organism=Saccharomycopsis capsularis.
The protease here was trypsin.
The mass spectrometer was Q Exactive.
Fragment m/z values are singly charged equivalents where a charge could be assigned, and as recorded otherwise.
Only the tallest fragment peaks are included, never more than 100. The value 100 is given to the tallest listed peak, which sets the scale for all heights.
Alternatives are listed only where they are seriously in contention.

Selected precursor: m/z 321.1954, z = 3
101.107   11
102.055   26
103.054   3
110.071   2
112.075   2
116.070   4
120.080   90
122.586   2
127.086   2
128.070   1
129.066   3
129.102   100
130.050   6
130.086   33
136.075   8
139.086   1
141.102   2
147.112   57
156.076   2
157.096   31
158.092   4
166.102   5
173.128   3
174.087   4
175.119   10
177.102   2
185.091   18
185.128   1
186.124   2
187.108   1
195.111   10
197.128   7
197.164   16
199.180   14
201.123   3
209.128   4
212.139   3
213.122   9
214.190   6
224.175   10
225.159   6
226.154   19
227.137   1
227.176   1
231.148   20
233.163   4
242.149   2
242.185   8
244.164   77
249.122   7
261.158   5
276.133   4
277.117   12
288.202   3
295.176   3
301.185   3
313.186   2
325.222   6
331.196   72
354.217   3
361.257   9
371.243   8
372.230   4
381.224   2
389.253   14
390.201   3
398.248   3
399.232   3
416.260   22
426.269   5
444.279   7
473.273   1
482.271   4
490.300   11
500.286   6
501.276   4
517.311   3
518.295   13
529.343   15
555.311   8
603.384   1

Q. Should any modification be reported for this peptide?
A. The answer is no.

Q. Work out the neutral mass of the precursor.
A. It is 960.564 Da, since (m/z − 1.00728) × 3 gives that value.

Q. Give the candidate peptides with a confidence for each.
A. KIFEISPK
Estimated probability: 98%
Other candidates: none found

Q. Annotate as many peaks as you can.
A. 101.107 = a1 | 102.055 = immonium E | 120.080 = immonium F | 122.586 = y2++ | 129.102 = y1-H2O | 130.086 = y1-NH3 | 147.112 = y1 | 157.096 = y3-H2O++ | 166.102 = y3++ | 173.128 = internal IS-CO | 185.091 = internal SP | 186.124 = b3-H2O++ | 201.123 = internal IS | 214.190 = a2 | 224.175 = b2-H2O | 225.159 = b2-NH3 | 226.154 = y2-H2O | 227.137 = y2-NH3 | 233.163 = internal IF-CO | 242.185 = b2 | 244.164 = y2 | 249.122 = internal FE-CO | 261.158 = internal IF | 277.117 = internal FE | 313.186 = y3-H2O | 331.196 = y3 | 361.257 = a3 | 371.243 = b3-H2O | 372.230 = b3-NH3 | 389.253 = b3 | 390.201 = internal IFE | 399.232 = b7-H2O++ | 426.269 = y4-H2O | 444.279 = y4 | 490.300 = a4 | 500.286 = b4-H2O | 518.295 = b4 | 555.311 = y5-H2O